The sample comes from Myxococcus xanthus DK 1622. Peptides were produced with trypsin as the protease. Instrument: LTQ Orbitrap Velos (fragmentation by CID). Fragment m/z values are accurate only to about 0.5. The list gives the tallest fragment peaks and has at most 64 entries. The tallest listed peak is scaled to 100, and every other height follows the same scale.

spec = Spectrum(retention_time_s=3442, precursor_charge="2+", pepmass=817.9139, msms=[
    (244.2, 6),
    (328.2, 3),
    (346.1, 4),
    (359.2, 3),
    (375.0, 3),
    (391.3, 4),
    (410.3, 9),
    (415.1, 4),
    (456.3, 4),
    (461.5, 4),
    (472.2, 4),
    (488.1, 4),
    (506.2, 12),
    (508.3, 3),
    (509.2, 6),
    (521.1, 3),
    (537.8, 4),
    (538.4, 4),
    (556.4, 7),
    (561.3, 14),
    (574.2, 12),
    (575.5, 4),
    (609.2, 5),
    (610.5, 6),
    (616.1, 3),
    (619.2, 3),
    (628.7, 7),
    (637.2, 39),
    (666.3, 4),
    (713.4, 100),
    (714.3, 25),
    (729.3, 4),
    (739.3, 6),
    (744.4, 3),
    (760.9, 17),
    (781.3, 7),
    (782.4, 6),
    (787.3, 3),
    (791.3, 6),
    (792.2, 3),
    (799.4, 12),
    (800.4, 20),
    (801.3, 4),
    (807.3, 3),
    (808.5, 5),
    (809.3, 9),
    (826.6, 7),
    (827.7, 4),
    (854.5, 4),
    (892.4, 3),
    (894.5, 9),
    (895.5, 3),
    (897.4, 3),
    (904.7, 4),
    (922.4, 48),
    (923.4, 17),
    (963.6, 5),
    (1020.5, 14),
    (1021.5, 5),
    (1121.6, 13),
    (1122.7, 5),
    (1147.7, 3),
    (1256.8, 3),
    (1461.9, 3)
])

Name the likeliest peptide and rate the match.
- DGLEVTGHIPGAGGAQR (0.99)

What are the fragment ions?
y(8) 713.4; b(9) 922.4; y(8) isotope 714.3; b(9) isotope 923.4; y(16)++ 760.9; y(11) 1020.5; y(12)++ 561.3; y(12) 1121.6; b(12)++ 574.2; a(9) 894.5; y(9) 826.6; a(8) 781.3; b(8)-H2O 791.3; y(12) isotope 1122.7; y(9)-H2O 808.5; y(10) 963.6; y(11) isotope 1021.5; y(9) isotope 827.7; b(4) 415.1; y(5) 488.1; b(12) 1147.7; b(8)-H2O isotope 792.2